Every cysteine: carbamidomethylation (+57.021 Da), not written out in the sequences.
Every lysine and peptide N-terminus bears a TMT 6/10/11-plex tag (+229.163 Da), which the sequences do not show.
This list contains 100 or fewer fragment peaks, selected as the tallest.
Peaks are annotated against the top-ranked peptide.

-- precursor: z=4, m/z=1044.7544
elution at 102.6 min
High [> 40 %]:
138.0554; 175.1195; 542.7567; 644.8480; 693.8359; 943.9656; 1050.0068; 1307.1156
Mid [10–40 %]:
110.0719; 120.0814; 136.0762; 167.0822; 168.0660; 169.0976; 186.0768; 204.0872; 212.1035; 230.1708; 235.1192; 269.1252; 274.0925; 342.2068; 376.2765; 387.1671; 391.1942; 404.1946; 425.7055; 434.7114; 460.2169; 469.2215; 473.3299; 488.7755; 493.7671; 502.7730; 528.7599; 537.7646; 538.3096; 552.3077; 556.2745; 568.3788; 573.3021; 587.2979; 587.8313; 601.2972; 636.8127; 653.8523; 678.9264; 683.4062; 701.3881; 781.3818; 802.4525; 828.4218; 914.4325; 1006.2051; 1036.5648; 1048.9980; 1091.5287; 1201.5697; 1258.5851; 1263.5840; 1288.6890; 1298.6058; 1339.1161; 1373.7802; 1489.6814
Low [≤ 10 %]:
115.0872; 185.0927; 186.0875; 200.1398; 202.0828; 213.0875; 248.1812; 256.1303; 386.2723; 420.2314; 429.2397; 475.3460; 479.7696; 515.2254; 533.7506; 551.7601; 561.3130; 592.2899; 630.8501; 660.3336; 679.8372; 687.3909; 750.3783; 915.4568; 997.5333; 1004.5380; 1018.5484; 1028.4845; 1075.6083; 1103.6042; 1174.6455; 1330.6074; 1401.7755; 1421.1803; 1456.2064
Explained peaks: {"y1": 175.1195, "y5": 573.3021, "y6": 660.3336, "y8": 828.4218, "y9": 915.4568, "y13": 1263.5840, "y15": 1489.6814, "y18++": 943.9656, "y20++": 1050.0068, "y25++": 1339.1161, "b1": 386.2723, "b4": 781.3818, "b4++": 391.1942, "b5++": 434.7114, "b7++": 551.7601, "b8++": 601.2972, "b9++": 636.8127, "b10++": 693.8359, "b11++": 750.3783, "y5-NH3": 556.2745, "y25-CH4SO++": 1307.1156, "y25-NH3++": 1330.6074, "b3-H3PO4": 568.3788, "b4-H3PO4": 683.4062, "b4-H3PO4++": 342.2068, "b5-H2O++": 425.7055, "b6-H3PO4++": 429.2397, "b6-H2O++": 469.2215, "b7-H3PO4": 1004.5380, "b7-H3PO4++": 502.7730, "b7-H2O++": 542.7567, "b8-H3PO4": 1103.6042, "b8-H3PO4++": 552.3077, "b8-H2O++": 592.2899, "b9-H3PO4": 1174.6455, "b9-H3PO4++": 587.8313, "b10-H3PO4": 1288.6890, "b10-H3PO4++": 644.8480, "b11-H3PO4": 1401.7755, "b11-H3PO4++": 701.3881, "internal-SP-H2O": 167.0822, "internal-PA": 169.0976, "internal-SP": 185.0927, "internal-AN": 186.0875, "internal-PN": 212.1035, "internal-PD": 213.0875, "internal-SPA": 256.1303, "internal-PNG": 269.1252, "F immonium": 120.0814, "Y immonium": 136.0762, "cleaved tag": 230.1708}
Sequences that fit:
- RLS(ph)DSSFVANLPNGYM(ox)PDLQRPESSSSSPASPATER: near certain, 99%
PTMs: phosphorylation on S3 and oxidation on M16 | Formula: C170[13C]4H277N49[15N]O65PS | Calculated monoisotopic mass: 4174.9470 Da | Precursor mass error: +9.9 ppm | Share of listed intensity explained: 62% | Protein match: Synapsin-3 (Syn3, Q8JZP2) | Protein positions: 7-42 | Taxon: Mus musculus | Order not fixed by the main ion series: L2-D4, S6-F7, P12-M16, P17-D18, L19-R21, P22-E23, P29-A30, P32-E35

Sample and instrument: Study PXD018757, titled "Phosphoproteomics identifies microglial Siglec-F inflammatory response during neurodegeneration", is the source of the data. The origin of the sample is Mus musculus. Sample details: method: TMT labelled, phosphopeptide enrichment, LC-MS/MS. The sample was digested using trypsin. The fragmentation method was HCD.